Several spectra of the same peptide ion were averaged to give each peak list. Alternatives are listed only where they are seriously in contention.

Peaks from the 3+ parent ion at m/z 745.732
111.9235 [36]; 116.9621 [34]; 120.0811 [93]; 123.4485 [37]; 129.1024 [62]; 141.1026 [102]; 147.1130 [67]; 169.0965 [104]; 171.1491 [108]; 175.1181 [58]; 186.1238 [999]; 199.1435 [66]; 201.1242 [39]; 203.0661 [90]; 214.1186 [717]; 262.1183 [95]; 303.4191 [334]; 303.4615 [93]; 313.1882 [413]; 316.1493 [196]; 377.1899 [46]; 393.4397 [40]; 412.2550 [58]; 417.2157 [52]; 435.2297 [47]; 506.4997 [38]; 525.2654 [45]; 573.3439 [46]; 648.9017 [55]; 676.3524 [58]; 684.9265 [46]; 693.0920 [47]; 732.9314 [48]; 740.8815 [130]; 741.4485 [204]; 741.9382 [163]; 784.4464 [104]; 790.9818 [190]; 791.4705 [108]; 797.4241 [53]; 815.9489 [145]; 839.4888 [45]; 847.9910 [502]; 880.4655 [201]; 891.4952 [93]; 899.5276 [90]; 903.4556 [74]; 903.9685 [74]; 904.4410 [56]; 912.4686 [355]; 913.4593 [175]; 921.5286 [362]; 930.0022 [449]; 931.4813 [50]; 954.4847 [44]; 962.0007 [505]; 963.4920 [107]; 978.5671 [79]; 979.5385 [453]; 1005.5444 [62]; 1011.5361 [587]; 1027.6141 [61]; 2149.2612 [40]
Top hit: NVVVETLEQLGIRDM(+15.99)VFTR (strong, 90%)
Monoisotopic mass: 2234.1729 Da | Order not fixed by the main ion series: N1-V2, E5-T6, E8-T18
Peaks accounted for: 175.1181 y1, 740.8815 y12 2+, 797.4241 y13 2+, 912.4686 y15 2+, 962.0007 y16 2+, 1011.5361 y17 2+, 214.1186 b2, 313.1882 b3, 412.2550 b4, 880.4655 y15-CH4SO 2+, 903.4556 y15-H2O 2+, 930.0022 y16-CH4SO 2+, 979.5385 y17-CH4SO 2+, 186.1238 a2, 171.1491 internal-VV-CO, 199.1435 internal-VV, 120.0811 imm. F, 903.9685 y15-H2O 2+ isotope

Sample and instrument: The sample derives from Escherichia coli. Precursor fragmentation: HCD.